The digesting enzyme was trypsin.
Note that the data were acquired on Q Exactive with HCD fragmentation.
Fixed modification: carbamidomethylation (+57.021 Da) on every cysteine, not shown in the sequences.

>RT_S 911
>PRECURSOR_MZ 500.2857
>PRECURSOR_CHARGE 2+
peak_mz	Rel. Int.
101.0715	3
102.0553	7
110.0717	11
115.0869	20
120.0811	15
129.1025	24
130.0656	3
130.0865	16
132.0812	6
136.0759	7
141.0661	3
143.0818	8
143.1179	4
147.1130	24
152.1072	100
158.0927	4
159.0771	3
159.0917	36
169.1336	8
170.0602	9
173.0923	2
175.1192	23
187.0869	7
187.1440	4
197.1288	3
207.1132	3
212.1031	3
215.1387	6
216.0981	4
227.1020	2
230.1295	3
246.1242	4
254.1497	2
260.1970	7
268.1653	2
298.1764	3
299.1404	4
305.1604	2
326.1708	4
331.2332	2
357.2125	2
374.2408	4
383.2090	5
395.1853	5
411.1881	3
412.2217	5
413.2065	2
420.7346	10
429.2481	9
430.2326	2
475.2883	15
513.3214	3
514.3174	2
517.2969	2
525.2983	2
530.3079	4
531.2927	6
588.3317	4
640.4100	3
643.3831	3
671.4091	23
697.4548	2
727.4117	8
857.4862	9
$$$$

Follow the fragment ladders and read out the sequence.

The precursor sits at m/z 500.2857 with charge 2+, so the neutral mass is 998.557 Da.

y ladder from the C-terminus, baseline water + proton = 19.018:
y1 147.1130: +128.0952 = K
y2 260.1970: +113.0840 = L/I
y3 374.2408: +114.0438 = N
y4 475.2883: +101.0475 = T
y 671.4091: +196.1208 = a gap consistent with P + V
y 857.4862: +186.0771 = W
MH+ - last y ion: 142.08 = maybe A + A

Reading, N- to C-terminus: [142.08 Da]W[196.1208 Da]TNLK (unresolved stretches are given as masses). Leu and Ile weigh the same, so both are written L.

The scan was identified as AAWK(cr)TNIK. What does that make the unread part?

AA weighs 142.074, for the gap of 142.08.
K(cr) weighs 196.121, for the gap of 196.1208.
Whole peptide: calculated 998.555 Da, measured 998.557.

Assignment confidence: very high, 99%
Ion assignments: a(2)+ at 115.0869 | y(1)-H2O+ at 129.1025 | y(1)-NH3+ at 130.0865 | b(2)+ at 143.0818 | y(1)+ at 147.1130 | immonium W at 159.0917 | y(2)+ at 260.1970 | y(3)-NH3+ at 357.2125 | y(3)+ at 374.2408 | internal K(cr)TN at 412.2217 | y(6)-NH3++ at 420.7346 | y(6)++ at 429.2481 | y(4)+ at 475.2883 | y(5)+ at 671.4091 | y(6)+ at 857.4862